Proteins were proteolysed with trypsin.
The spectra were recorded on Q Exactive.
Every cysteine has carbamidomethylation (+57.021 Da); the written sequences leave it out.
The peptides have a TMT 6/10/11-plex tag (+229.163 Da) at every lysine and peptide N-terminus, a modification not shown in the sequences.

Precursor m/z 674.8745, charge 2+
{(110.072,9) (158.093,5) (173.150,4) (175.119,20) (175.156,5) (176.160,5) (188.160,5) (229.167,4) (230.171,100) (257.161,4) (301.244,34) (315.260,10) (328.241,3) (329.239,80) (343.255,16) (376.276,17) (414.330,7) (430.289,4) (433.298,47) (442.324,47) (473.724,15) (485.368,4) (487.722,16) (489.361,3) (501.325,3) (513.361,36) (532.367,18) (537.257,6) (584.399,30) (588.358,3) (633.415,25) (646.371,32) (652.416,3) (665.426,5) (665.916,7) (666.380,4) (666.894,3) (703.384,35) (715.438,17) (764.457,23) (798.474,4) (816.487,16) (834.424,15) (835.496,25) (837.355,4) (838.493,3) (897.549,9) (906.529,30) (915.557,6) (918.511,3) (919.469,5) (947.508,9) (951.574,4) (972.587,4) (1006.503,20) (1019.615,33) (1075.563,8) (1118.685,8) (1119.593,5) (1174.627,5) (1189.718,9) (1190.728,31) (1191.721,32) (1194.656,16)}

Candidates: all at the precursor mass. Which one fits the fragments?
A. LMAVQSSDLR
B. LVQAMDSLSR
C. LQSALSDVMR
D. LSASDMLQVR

D
Matches (b and y ions) = 4 for A, 5 for B, 4 for C and 13 for D.

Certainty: 99%
What each peak is: 175.119 y1, 646.371 y5, 919.469 y8, 1006.503 y9, 343.255 b1, 430.289 b2, 501.325 b3, 588.358 b4, 703.384 b5, 834.424 b6, 947.508 b7, 1075.563 b8, 1174.627 b9, 158.093 y1-NH3, 257.161 y2-NH3, 315.260 a1, 230.171 tag ion
Probably co-isolated: VIAAMTVGK [z=2] - 376.276 y1, 433.298 y2, 442.324 b2, 513.361 b3, 532.367 y3, 584.399 b4, 633.415 y4, 715.438 b5, 764.457 y5, 816.487 b6, 835.496 y6, 906.529 y7, 915.557 b7, 1019.615 y8